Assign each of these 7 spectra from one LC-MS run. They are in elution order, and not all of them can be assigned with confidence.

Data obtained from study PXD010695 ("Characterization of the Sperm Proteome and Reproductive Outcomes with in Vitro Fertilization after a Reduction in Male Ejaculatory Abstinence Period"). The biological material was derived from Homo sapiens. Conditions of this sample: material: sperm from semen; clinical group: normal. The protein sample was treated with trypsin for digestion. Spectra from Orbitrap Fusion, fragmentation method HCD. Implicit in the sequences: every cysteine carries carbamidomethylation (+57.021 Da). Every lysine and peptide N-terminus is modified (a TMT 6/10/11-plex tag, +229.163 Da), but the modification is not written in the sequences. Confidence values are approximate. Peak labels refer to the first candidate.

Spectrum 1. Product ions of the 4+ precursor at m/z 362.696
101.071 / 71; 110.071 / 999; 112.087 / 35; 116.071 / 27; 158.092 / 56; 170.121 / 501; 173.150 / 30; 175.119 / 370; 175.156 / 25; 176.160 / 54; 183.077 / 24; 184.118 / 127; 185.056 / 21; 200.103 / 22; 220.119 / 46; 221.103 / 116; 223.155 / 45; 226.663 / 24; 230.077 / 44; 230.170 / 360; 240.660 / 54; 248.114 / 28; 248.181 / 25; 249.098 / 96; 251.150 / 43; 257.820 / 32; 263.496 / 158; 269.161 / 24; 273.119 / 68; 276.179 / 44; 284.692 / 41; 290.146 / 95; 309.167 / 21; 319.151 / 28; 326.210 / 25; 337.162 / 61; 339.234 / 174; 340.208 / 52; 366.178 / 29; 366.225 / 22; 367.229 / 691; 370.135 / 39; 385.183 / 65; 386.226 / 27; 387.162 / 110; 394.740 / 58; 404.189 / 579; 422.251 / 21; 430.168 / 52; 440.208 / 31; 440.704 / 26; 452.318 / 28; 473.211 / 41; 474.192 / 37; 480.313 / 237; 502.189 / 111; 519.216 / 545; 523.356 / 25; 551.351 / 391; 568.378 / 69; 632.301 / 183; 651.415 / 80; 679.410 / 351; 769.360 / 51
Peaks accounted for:
175.12 → y(1)
290.15 → y(2)
404.19 → y(3)
519.22 → y(4)
632.30 → y(5)
769.36 → y(6)
385.18 → y(6)(2+)
367.23 → b(1)
184.12 → b(1)(2+)
480.31 → b(2)
240.66 → b(2)(2+)
551.35 → b(3)
276.18 → b(3)(2+)
679.41 → b(4)
340.21 → b(4)(2+)
158.09 → y(1)-NH3
273.12 → y(2)-NH3
387.16 → y(3)-NH3
502.19 → y(4)-NH3
440.21 → y(7)-H2O(2+)
440.70 → y(7)-NH3(2+)
339.23 → a(1)
452.32 → a(2)
523.36 → a(3)
651.42 → a(4)
200.10 → internal AQ
223.16 → internal HL-CO
230.08 → internal N[Deamidated]N
251.15 → internal HL
337.16 → internal AQH
366.18 → internal HLN[Deamidated]
101.07 → Imm-Q
110.07 → Imm-H
112.09 → Imm-R-NH3
230.17 → whole tag
Proposed peptide: HLAQHLN[Deamidated]NDR
ID confidence: near certain
Other possibilities: none in contention
Calculated monoisotopic mass: 1446.7531 Da

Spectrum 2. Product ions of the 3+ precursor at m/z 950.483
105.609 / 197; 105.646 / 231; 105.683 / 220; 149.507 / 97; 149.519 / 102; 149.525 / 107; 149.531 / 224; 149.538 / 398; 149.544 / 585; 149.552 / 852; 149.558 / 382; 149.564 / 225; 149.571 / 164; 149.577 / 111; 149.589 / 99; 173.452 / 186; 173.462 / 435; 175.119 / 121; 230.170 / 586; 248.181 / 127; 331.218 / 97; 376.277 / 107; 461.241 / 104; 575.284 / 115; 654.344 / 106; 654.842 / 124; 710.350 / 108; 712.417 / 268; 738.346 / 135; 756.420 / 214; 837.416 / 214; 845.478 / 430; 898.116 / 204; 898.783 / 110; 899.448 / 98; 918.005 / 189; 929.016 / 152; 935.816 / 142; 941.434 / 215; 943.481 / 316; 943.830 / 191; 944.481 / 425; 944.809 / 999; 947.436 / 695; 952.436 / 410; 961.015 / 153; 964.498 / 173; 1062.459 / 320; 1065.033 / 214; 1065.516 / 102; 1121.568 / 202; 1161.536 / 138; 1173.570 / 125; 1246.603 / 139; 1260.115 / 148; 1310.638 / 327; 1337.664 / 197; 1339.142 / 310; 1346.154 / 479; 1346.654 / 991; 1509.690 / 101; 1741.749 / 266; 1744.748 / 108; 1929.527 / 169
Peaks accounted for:
376.28 → y(1)
756.42 → y(8)(2+)
943.48 → y(11)(2+)
1065.03 → y(13)(2+)
1121.57 → y(14)(2+)
1260.12 → y(16)(2+)
331.22 → b(1)
964.50 → b(6)
1173.57 → b(15)(2+)
944.48 → parent-H2O(3+)
944.81 → parent-NH3(3+)
230.17 → whole tag
Proposed peptide: TNYINENMEQNEQKEQK with a sodium ion in place of a proton (+21.982 Da) (unlocalised)
ID confidence: long shot
Other possibilities: none in contention

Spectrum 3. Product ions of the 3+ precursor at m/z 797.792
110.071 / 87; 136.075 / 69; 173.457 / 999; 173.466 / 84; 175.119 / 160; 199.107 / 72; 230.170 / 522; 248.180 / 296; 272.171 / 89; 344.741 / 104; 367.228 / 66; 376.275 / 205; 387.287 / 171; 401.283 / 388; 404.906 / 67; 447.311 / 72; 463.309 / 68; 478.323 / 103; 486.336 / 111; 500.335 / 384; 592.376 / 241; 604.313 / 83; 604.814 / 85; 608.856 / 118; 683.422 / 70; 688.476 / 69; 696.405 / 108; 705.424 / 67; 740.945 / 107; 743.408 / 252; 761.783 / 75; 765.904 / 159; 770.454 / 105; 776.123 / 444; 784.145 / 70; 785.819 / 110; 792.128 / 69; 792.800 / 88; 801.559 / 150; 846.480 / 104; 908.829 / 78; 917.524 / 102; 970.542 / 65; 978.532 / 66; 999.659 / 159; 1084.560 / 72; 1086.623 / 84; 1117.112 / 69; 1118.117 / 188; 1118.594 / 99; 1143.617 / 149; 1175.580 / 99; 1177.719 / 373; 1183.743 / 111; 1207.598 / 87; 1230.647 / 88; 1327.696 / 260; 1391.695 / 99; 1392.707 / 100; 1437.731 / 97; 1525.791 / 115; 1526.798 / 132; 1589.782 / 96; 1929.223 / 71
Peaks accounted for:
175.12 → y(1)
401.28 → y(3)
604.31 → y(10)(2+)
1391.70 → y(12)
1589.78 → y(14)
688.48 → b(2)
344.74 → b(2)(2+)
801.56 → b(3)
999.66 → b(5)
500.34 → b(5)(2+)
1183.74 → b(7)
592.38 → b(7)(2+)
705.42 → b(9)(2+)
740.95 → b(10)(2+)
683.42 → y(6)-CH4SO
846.48 → y(7)-CH4SO
917.52 → y(8)-CH4SO
1143.62 → y(10)-CH4SO
1230.65 → y(11)-CH4SO
1327.70 → y(12)-CH4SO
1525.79 → y(14)-CH4SO
776.12 → parent-CH4SO(3+)
136.08 → Imm-Y
230.17 → whole tag
604.81 → y(10)(2+)+i
1392.71 → y(12)+i
1526.80 → y(14)-CH4SO+i
Proposed peptide: KTLPTPSPEAYQAM[Oxidation]LLR at M+1
ID confidence: near certain
Other possibilities: none in contention
Calculated monoisotopic mass: 2389.3445 Da

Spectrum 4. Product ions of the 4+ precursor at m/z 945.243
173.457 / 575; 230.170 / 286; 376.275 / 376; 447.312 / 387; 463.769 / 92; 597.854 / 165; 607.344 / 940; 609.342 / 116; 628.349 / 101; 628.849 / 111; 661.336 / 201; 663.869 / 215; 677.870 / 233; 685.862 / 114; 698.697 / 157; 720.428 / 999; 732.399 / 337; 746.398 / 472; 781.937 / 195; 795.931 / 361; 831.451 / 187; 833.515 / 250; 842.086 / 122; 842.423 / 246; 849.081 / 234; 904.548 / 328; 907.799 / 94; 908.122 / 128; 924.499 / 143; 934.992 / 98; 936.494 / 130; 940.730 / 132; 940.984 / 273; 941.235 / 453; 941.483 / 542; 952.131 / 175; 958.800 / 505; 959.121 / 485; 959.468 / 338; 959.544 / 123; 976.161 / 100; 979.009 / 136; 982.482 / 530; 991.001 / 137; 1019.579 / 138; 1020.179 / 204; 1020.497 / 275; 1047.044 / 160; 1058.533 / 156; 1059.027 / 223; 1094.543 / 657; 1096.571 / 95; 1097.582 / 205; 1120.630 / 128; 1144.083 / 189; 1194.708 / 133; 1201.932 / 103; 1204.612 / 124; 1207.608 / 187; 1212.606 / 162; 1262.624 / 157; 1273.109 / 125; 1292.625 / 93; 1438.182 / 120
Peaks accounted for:
376.28 → y(1)
447.31 → y(2)
607.34 → y(3)
720.43 → y(4)
833.52 → y(5)
904.55 → y(6)
1019.58 → y(7)
1120.63 → y(8)
685.86 → y(10)(2+)
979.01 → y(16)(2+)
1059.03 → y(17)(2+)
1094.54 → y(18)(2+)
1144.08 → y(19)(2+)
1212.61 → y(20)(2+)
1292.63 → y(21)(2+)
1194.71 → b(6)
597.85 → b(6)(2+)
677.87 → b(7)(2+)
746.40 → b(8)(2+)
795.93 → b(9)(2+)
831.45 → b(10)(2+)
1047.04 → b(14)(2+)
1096.57 → b(15)(2+)
1204.61 → b(17)(2+)
1273.11 → b(18)(2+)
849.08 → b(18)(3+)
958.80 → b(21)(3+)
982.48 → b(22)(3+)
1020.18 → b(23)(3+)
940.73 → parent-H2O(4+)
940.98 → parent-NH3(4+)
230.17 → whole tag
941.24 → parent-NH3(4+)+i
941.48 → parent-NH3(4+)+2i
Proposed peptide: LKENNHCHVACSALVTDDLTDAIICAK plus a sodium ion in place of a proton (+21.982 Da), site not determined
ID confidence: very likely
Other possibilities: none in contention

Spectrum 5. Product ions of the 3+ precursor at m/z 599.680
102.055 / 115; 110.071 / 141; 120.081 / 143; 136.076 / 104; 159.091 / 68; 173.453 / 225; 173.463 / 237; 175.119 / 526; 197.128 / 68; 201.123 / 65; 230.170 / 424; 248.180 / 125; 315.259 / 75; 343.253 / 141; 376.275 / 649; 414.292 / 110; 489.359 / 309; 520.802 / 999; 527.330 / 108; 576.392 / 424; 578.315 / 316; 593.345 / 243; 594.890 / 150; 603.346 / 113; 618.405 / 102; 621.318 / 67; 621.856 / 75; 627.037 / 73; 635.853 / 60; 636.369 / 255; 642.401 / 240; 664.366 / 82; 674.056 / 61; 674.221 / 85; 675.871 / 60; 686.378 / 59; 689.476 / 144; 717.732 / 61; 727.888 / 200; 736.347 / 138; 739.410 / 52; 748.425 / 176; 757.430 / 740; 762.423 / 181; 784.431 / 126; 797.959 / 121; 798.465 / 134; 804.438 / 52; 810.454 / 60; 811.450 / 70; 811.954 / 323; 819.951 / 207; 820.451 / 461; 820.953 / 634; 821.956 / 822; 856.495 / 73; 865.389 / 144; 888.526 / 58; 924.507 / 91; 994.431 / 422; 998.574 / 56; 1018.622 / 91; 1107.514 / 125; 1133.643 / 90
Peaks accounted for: none made
Proposed peptide: unassigned

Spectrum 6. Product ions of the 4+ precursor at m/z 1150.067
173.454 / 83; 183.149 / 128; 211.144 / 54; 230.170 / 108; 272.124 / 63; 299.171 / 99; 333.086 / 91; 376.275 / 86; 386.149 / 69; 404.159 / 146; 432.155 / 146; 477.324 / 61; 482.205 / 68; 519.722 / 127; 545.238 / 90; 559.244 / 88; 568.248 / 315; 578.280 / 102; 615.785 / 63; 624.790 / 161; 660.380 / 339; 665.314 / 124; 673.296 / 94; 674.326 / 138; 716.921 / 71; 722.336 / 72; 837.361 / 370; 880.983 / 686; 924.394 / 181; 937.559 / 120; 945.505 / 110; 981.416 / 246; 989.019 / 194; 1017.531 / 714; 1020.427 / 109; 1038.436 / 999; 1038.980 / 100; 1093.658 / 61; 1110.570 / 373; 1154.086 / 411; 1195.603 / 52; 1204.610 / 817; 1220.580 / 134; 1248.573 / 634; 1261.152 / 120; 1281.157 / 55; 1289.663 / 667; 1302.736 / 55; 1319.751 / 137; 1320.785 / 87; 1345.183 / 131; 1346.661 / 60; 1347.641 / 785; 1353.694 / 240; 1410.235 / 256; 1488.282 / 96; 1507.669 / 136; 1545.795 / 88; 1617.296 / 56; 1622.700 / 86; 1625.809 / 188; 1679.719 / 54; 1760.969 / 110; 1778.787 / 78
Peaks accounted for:
376.28 → y(1)
477.32 → y(2)
937.56 → y(6)
1093.66 → y(7)
1319.75 → y(9)
660.38 → y(9)(2+)
716.92 → y(10)(2+)
1760.97 → y(13)
880.98 → y(13)(2+)
945.51 → y(14)(2+)
989.02 → y(15)(2+)
1017.53 → y(16)(2+)
1110.57 → y(17)(2+)
1154.09 → y(18)(2+)
1204.61 → y(19)(2+)
1261.15 → y(20)(2+)
1289.66 → y(21)(2+)
1353.69 → y(22)(2+)
1410.24 → y(23)(2+)
1488.28 → y(25)(2+)
1545.80 → y(26)(2+)
1625.81 → y(27)(2+)
578.28 → b(3)
665.31 → b(4)
722.34 → b(5)
837.36 → b(6)
924.39 → b(7)
981.42 → b(8)
1038.44 → b(9)
1248.57 → b(11)
1347.64 → b(12)
1507.67 → b(13)
1622.70 → b(14)
1679.72 → b(15)
1778.79 → b(16)
1302.74 → y(9)-NH3
1195.60 → y(19)-H2O(2+)
1281.16 → y(21)-NH3(2+)
1345.18 → y(22)-NH3(2+)
1617.30 → y(27)-NH3(2+)
1020.43 → b(9)-H2O
1220.58 → a(11)
183.15 → internal PL-CO
211.14 → internal PL
272.12 → internal N[Deamidated]GV
299.17 → internal LQG
333.09 → internal CN[Deamidated]G
432.16 → internal VCN[Deamidated]G
230.17 → whole tag
Proposed peptide: STCSGDSGGPLVCN[Deamidated]GVLQGITSWGSEPCALPERPSLYTK
ID confidence: near certain
Other possibilities: none in contention
Calculated monoisotopic mass: 4596.2340 Da

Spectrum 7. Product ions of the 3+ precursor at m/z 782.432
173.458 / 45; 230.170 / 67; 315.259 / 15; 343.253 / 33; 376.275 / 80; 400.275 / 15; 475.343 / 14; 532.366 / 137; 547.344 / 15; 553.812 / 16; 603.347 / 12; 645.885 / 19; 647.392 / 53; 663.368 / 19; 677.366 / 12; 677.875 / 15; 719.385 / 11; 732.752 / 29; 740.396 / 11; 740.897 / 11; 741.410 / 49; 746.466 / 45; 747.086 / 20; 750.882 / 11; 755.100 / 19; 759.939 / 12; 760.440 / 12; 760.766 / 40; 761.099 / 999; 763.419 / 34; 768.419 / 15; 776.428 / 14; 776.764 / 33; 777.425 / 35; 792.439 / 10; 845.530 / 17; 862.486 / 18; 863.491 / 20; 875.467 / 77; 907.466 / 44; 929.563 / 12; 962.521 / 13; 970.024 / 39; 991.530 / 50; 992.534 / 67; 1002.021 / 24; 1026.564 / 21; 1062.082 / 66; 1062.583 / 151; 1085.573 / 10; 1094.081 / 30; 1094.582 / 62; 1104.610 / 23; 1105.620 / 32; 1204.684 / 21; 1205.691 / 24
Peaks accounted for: none made
Proposed peptide: unassigned